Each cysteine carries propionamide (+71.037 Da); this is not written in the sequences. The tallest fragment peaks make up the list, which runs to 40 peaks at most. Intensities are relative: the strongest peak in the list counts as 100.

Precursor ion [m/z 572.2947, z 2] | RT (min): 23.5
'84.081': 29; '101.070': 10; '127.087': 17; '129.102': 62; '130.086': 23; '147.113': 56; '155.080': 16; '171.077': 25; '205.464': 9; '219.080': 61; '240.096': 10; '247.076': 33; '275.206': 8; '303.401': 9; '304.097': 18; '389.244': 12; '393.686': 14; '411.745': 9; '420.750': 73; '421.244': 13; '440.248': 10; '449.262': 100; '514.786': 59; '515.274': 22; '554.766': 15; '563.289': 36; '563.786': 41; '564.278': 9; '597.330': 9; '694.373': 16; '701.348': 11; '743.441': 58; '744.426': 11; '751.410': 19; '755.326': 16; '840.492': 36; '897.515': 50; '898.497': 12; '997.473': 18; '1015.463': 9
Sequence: DMGPPKENKK 99%
Modified residues: none | Calculated monoisotopic mass: 1142.5754 Da | Precursor error: -0.5 ppm | Share of listed intensity explained: 78% | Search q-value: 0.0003 | Protein: Microtubule-associated protein 4 (MAP4, P27816) | Precursor neutral mass: 1142.575 Da | Order not shown by the fragments: P5-E7
Labelled peaks: [(147.113, "y1"), (275.206, "y2"), (389.244, "y3"), (743.441, "y6"), (840.492, "y7"), (420.750, "y7^2+"), (897.515, "y8"), (449.262, "y8^2+"), (514.786, "y9^2+"), (247.076, "b2"), (304.097, "b3"), (997.473, "b9"), (129.102, "y1-H2O"), (130.086, "y1-NH3"), (411.745, "y7-H2O^2+"), (440.248, "y8-H2O^2+"), (219.080, "a2"), (563.289, "prec-H2O^2+"), (563.786, "prec-NH3^2+"), (127.087, "internal GP-CO"), (155.080, "internal GP"), (84.081, "imm(K-NH3)")]

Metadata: Taxon: Homo sapiens. Conditions of this sample: material: anti-Flag immunoprecipitate from whole-cell lysate; extract: Flag affinity pull-down, SDS-PAGE gel bands. Proteolysis was carried out with trypsin. Instrument: Q Exactive HF, HCD.